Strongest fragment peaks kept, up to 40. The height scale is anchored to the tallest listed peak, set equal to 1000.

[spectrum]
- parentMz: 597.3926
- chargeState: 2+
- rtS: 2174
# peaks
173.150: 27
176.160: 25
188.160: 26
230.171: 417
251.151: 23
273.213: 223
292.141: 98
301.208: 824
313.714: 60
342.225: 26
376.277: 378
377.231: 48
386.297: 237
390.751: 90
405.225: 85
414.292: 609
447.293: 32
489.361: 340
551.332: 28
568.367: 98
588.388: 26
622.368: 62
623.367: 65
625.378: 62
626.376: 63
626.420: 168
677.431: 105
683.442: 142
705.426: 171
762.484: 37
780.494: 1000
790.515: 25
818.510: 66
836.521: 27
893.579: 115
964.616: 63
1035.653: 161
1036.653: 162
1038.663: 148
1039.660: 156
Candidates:
* (+229.16)-ALPGHLK(+229.16) | 85%
Modifications: a TMT 6/10/11-plex tag on the N-terminus and a TMT 6/10/11-plex tag on K7
Elemental formula: C50[13C]8H98N12[15N]2O12
Error: +0.7 ppm
Ion assignments:
ion	m/z
tag ion	230.171
internal HL	251.151
a1+	273.213
internal PGH	292.141
b1+	301.208
y4++	342.225
y1+	376.277
a2+	386.297
y5++	390.751
internal LPGH	405.225
b2+	414.292
y6++	447.293
y2+	489.361
b4+	568.367
prec-H2O++	588.388
y3+	626.420
a5+	677.431
y4+	683.442
b5+	705.426
y5+	780.494
a6+	790.515
b6+	818.510
y6+	893.579

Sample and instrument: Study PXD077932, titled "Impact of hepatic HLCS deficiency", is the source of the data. Sample: Mus musculus. For digestion, trypsin was used. Spectra were recorded on Orbitrap Fusion Lumos using HCD fragmentation.